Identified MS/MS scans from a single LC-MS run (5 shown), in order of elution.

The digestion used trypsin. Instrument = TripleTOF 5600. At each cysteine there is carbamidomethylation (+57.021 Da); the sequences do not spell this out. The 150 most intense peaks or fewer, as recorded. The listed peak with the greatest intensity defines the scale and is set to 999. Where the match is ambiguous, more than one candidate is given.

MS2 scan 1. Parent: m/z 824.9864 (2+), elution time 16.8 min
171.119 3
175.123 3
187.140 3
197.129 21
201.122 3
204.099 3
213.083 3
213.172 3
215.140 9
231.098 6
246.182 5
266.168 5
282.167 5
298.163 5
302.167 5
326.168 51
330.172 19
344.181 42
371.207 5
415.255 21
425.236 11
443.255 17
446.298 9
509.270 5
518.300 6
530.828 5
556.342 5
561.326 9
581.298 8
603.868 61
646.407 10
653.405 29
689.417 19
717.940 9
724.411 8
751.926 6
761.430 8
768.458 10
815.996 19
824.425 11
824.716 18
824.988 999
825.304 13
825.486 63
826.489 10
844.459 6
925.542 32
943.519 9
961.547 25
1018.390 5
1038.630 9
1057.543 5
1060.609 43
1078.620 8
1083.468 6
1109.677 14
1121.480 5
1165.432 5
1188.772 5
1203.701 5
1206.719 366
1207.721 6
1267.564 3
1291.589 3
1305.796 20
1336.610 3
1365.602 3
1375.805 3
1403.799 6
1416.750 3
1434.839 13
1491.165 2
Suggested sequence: LTEVPALVHKDTVVK 0.99
Elemental formula: C75H129N19O22 | Observed mass: 1647.958 Da
Peak labels: 197.129: b2-H2O; 201.122: internal TV; 215.140: b2; 231.098: internal TE; 246.182: y2; 326.168: b3-H2O; 344.181: b3; 415.255: a4; 425.236: b4-H2O; 443.255: b4; 446.298: y4; 561.326: y5; 603.868: y11 2+; 646.407: internal PALVHK; 653.405: y12 2+; 689.417: y6; 724.411: b7; 751.926: b14 2+; 768.458: y14 2+; 815.996: p-H2O 2+; 824.988: p 2+; 825.486: p 2+ M+1; 925.542: y8; 1038.630: y9; 1109.677: y10; 1203.701: b11; 1206.719: y11; 1207.721: y11 M+1; 1305.796: y12; 1375.805: a13; 1403.799: b13; 1434.839: y13

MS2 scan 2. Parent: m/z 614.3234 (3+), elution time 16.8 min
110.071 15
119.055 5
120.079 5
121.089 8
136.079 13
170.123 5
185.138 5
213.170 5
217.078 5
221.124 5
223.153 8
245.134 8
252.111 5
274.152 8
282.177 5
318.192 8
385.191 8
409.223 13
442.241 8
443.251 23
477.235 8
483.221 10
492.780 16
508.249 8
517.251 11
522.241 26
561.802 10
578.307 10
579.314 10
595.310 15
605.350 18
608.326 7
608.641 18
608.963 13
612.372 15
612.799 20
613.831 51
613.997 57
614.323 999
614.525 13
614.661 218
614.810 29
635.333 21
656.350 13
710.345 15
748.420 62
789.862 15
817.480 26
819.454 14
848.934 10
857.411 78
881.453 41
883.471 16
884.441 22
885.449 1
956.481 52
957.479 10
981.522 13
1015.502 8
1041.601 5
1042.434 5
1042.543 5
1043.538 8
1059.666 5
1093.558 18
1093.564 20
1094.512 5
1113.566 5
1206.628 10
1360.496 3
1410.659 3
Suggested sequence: NRNHLLHVFDEYKR 0.99
Elemental formula: C82H125N27O22 | Observed mass: 1839.948 Da
Peak labels: 110.071: Imm-H; 120.079: Imm-F; 136.079: b2 2+; 252.111: internal NH; 385.191: b3; 443.251: b7 2+; 492.780: b8 2+; 595.310: y4; 608.326: p-H2O 3+; 608.641: p-NH3 3+; 614.323: p 3+; 614.661: p 3+ M+1; 635.333: b5; 710.345: y5; 748.420: b6; 857.411: y6; 956.481: y7; 957.479: y7 M+1; 1093.558: y8; 1206.628: y9

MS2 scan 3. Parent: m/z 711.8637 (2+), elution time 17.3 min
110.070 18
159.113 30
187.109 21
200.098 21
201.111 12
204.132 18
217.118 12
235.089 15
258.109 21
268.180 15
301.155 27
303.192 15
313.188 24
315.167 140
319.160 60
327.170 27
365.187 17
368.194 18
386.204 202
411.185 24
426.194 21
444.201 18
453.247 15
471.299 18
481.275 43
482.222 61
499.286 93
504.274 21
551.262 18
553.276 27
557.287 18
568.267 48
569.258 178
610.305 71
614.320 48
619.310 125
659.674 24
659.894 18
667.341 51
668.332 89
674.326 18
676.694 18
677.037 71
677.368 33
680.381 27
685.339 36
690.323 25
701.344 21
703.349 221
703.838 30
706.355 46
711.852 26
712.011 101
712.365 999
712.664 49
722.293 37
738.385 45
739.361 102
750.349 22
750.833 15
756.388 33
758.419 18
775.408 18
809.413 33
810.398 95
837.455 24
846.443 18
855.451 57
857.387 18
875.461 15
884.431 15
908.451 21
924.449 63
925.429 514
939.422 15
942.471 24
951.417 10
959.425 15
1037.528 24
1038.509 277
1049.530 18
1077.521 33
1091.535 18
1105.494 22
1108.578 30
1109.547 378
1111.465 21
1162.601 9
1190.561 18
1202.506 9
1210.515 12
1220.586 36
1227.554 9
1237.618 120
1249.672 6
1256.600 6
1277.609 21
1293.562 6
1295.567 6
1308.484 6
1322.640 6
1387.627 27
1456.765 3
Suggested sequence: SVQAIDAAVSYNGK 0.99
Elemental formula: C61H99N17O22 | Observed mass: 1421.713 Da
Peak labels: 159.113: a2; 187.109: b2; 204.132: y2; 258.109: internal DAA; 301.155: y3-NH3; 313.188: internal QAI; 315.167: b3; 368.194: b4-H2O; 386.204: b4; 481.275: b5-H2O; 499.286: b5; 568.267: y5; 610.305: y12-NH3 2+; 614.320: b6; 667.341: y6; 668.332: b7-NH3; 685.339: b7; 703.349: p-NH3 2+; 738.385: y7; 739.361: b8-NH3; 756.388: b8; 809.413: y8; 837.455: b9-H2O; 855.451: b9; 924.449: y9; 942.471: b10; 1037.528: y10; 1091.535: y11-NH3; 1108.578: y11

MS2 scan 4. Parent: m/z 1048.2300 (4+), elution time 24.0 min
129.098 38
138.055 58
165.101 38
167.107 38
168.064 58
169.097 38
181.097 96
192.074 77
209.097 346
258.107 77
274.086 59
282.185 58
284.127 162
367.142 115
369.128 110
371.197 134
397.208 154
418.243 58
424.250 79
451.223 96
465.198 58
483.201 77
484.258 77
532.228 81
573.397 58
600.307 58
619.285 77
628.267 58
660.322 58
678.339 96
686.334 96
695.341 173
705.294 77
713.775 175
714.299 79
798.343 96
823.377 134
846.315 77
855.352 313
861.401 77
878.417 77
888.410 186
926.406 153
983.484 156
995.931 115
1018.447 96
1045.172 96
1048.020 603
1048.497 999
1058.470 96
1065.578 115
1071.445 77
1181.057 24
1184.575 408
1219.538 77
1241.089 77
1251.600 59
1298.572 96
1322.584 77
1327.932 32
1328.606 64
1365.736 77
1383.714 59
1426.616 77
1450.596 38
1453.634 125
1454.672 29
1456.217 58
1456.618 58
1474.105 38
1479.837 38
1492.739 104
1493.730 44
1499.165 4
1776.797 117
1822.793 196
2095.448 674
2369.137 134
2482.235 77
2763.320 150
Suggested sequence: AHCLSEVEHDTM[+15.9949]PADLPAIAADFVEDQEVCKNYAEAK 0.90
Elemental formula: C178H273N47O64S3 | Observed mass: 4188.891 Da
Peak labels: 284.127: internal PAD; 369.128: b3; 397.208: internal PADL; 532.228: b9 2+; 695.341: y6; 855.352: b15 2+; 926.406: b8; 983.484: y8; 995.931: b18 2+; 1184.575: y21 2+; 1241.089: y22 2+; 1322.584: y11-NH3; 1327.932: y35 3+; 1454.672: y12; 1822.793: b16; 2095.448: p 2+

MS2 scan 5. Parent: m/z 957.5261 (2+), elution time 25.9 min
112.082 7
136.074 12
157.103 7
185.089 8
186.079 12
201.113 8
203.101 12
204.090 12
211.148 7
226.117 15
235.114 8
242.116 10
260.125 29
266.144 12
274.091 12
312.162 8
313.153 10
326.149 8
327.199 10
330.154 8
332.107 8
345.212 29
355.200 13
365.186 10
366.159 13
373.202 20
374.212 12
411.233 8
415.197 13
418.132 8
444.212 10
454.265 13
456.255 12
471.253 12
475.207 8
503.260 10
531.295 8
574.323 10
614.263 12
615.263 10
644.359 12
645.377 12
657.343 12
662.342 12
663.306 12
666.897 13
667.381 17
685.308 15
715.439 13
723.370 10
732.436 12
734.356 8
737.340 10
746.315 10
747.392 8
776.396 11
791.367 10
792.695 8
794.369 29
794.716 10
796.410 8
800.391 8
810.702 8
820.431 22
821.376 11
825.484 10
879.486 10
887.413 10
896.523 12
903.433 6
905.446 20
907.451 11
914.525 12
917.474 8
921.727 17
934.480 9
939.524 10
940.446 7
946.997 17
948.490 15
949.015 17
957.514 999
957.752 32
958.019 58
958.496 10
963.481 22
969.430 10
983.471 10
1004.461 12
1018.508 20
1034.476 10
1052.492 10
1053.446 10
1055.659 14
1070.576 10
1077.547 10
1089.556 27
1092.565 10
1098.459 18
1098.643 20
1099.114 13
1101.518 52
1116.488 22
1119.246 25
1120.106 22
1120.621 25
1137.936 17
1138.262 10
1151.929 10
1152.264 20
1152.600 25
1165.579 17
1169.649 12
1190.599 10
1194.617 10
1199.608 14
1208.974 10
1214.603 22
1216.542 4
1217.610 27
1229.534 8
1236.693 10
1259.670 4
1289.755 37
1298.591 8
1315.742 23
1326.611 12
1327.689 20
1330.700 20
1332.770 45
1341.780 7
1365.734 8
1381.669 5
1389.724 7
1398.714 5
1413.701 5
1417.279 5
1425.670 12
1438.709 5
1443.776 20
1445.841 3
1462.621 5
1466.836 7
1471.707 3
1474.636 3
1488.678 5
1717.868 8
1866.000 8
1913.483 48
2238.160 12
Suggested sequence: KLGGDLLQALNEITESGR 0.90
Elemental formula: C81H140N24O29 | Observed mass: 1913.038 Da
Peak labels: 471.253: b5; 657.343: y12-NH3 2+; 662.342: y6; 825.484: b8; 879.486: b9-NH3; 887.413: y8-H2O; 896.523: b9; 905.446: y8; 949.015: p-NH3 2+; 957.514: p 2+; 958.019: p 2+ M+1; 1018.508: y9; 1089.556: y10; 1199.608: y11-H2O; 1217.610: y11; 1330.700: y12; 1443.776: y13; 1466.836: b14